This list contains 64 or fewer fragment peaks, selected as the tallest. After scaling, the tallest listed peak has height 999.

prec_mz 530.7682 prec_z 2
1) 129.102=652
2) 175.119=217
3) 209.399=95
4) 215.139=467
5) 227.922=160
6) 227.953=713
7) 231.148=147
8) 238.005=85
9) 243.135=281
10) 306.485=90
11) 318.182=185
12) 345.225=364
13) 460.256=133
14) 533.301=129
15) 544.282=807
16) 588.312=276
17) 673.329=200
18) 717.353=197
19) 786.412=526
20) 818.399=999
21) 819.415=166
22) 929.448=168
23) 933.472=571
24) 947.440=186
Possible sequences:
1) LETEQDGLR: very high
Intensity explained: 40% | Bond coverage: 7 of 8 | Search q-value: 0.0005 | Source protein: 3-hydroxyanthranilate 3,4-dioxygenase (Haao, A0AAX6NY29) | Protein's organism: Heterocephalus glaber | Measured neutral mass: 1059.522 Da | Residues whose order the peaks leave open: G7-L8
Peak assignments: y7 at 818.399, a2 at 215.139, y3 at 345.225, b2 at 243.135, y5 at 588.312, y1 at 175.119, y6 at 717.353, y8 at 947.440, y4 at 460.256

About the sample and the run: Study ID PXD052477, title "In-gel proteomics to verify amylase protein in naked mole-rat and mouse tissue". The study's record names Mus musculus and Heterocephalus glaber. The study asks how naked mole-rat hearts handle glycogen under anoxia and whether amylase protein is present in naked mole-rat and mouse organs. Heart, liver and brain homogenates from both species were separated by SDS-PAGE, and bands in the expected amylase size ranges were excised and analysed by proteomics to verify amylase. The enzyme used for digestion was trypsin. Spectra from Orbitrap Exploris 480, fragmentation method HCD.